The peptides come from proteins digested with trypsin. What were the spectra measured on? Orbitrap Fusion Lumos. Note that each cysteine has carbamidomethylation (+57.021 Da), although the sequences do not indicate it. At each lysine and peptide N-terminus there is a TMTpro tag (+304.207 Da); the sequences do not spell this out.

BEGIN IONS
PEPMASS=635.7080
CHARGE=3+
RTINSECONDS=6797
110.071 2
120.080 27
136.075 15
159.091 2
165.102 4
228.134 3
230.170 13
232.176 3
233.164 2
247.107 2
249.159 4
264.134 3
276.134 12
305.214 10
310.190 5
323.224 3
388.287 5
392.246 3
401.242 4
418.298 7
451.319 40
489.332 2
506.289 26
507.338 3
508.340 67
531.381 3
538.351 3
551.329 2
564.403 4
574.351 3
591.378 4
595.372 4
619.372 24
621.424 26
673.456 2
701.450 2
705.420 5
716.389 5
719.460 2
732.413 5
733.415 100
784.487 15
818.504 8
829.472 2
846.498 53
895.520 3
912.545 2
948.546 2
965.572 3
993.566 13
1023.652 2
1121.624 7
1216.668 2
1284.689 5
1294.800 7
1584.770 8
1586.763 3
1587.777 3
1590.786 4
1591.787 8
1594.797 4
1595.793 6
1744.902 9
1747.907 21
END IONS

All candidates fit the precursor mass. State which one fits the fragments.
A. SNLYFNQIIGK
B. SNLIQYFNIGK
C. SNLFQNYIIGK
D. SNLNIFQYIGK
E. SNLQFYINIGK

D.

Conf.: very high
Annotated peaks:
y1	451.32
y2	508.34
y3	621.42
y4	784.49
y5	912.55
b1	392.25
b2	506.29
b3	619.37
b4	733.42
b5	846.50
b6	993.57
b7	1121.62
b8	1284.69
y5-NH3	895.52
b4-NH3	716.39
b5-NH3	829.47
a3	591.38
a4	705.42
a5	818.50
a6	965.57
NL internal	228.13
FQ internal	276.13
immonium F	120.08
immonium Y	136.08
whole tag	305.21